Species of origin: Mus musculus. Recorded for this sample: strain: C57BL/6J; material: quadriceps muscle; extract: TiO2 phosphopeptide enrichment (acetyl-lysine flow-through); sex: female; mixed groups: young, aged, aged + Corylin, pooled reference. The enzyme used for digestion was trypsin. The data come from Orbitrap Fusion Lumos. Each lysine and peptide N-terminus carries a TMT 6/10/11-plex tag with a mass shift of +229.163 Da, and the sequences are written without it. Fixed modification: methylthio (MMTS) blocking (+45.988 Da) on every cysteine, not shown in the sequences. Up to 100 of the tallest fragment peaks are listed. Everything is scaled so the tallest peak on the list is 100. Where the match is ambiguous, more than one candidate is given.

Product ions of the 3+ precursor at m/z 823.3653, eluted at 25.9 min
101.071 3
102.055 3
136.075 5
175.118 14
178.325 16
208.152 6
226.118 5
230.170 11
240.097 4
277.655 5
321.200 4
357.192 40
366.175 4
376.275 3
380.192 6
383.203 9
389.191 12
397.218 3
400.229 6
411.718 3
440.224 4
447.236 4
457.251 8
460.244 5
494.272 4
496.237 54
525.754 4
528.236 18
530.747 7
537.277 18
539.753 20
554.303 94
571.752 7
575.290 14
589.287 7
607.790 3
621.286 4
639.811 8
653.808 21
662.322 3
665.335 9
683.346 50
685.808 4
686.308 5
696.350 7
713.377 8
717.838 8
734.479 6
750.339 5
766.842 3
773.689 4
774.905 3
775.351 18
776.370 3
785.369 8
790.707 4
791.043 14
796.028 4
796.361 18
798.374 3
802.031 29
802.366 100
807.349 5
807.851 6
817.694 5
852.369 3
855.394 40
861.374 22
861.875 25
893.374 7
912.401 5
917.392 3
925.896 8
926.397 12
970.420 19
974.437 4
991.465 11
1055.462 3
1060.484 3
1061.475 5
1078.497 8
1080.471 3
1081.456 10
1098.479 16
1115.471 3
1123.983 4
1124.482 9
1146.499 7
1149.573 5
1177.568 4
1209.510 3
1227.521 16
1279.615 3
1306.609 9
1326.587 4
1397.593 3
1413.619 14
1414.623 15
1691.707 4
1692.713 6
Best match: M[Oxidation]REDYDSVEQDGDEPGPQR
Reliability: secure
Other candidates: -
Chemical formula: C97[13C]4H155N28[15N]O41S
Calculated mass: 2467.0761 Da
Matched intensity: 49%
Cleavages seen: 13 of 18
Precursor neutral mass: 2467.074 Da
Order not shown by the fragments: M1-D4, Y5-D6, P17-Q18
Explained peaks: 175.118 is y1, 400.229 is y3, 457.251 is y4, 554.303 is y5, 277.655 is y5 2+, 683.346 is y6, 798.374 is y7, 855.394 is y8, 970.420 is y9, 1098.479 is y10, 1227.521 is y11, 1326.587 is y12, 1413.619 is y13, 1691.707 is y15, 389.191 is b4 2+, 1055.462 is b6, 528.236 is b6 2+, 571.752 is b7 2+, 621.286 is b8 2+, 685.808 is b9 2+, 807.349 is b11 2+, 893.374 is b13 2+, 383.203 is y3-NH3, 440.224 is y4-NH3, 537.277 is y5-NH3, 665.335 is y6-H2O, 1080.471 is y10-H2O, 1081.456 is y10-NH3, 1209.510 is y11-H2O, 713.377 is b4-CH4SO, 991.465 is b6-CH4SO, 1078.497 is b7-CH4SO, 1124.482 is b7-H2O, 1177.568 is b8-CH4SO, 1306.609 is b9-CH4SO, 802.031 is parent-CH4SO 3+, 817.694 is parent-NH3 3+, 380.192 is int. PGPQ, 101.071 is imm Q, 102.055 is imm E, 136.075 is imm Y, 230.170 is whole tag, 686.308 is b9 2+ isotope, 807.851 is b11 2+ isotope, 1414.623 is y13 isotope, 1692.713 is y15 isotope